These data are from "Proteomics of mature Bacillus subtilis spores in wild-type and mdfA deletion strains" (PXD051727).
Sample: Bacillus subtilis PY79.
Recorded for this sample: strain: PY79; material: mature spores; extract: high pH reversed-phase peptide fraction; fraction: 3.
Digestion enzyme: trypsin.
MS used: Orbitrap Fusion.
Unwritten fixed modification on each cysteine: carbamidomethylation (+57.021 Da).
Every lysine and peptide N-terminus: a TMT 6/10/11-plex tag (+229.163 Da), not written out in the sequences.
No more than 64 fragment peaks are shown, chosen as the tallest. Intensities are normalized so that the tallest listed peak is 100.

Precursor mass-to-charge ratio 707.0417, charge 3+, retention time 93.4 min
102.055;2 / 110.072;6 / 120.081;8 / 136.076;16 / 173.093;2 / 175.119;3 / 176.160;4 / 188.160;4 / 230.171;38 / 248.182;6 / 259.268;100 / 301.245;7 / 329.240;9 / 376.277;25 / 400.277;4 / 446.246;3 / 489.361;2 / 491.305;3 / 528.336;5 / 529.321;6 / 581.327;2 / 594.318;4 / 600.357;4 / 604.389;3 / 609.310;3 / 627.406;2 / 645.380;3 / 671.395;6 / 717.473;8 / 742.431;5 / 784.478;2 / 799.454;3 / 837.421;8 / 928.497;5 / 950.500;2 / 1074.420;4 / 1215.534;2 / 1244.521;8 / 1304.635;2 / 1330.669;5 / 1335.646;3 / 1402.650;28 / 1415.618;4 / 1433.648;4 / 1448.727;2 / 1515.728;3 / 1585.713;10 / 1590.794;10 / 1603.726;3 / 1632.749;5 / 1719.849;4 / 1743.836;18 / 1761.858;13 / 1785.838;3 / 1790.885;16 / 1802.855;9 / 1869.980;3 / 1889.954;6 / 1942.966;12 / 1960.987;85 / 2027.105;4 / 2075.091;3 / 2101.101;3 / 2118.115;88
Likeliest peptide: VAEAAICYTGDILDK and a sodium ion in place of a proton (+21.982 Da), position not fixed by the fragments
Probability: 90%
Protein: Pyruvate carboxylase (pyc, Q9KWU4)
Protein's organism: Bacillus subtilis
Neutral mass: 2118.103 Da
Peak identities: 376.28 -> y1 +K | 491.31 -> y2 +D | 604.39 -> y3 +L | 717.47 -> y4 +I | 1335.65 -> y9 | 1448.73 -> y10 +I | 1590.79 -> y12 +AA | 1719.85 -> y13 +E | 1790.89 -> y14 +A | 329.24 -> b1 +V | 400.28 -> b2 +A | 529.32 -> b3 +E | 600.36 -> b4 +A | 671.40 -> b5 +A | 784.48 -> b6 +I | 1402.65 -> b11 | 1515.73 -> b12 +I | 1743.84 -> b14 +LD | 301.25 -> a1 | 102.06 -> Imm-E | 136.08 -> Imm-Y | 230.17 -> whole tag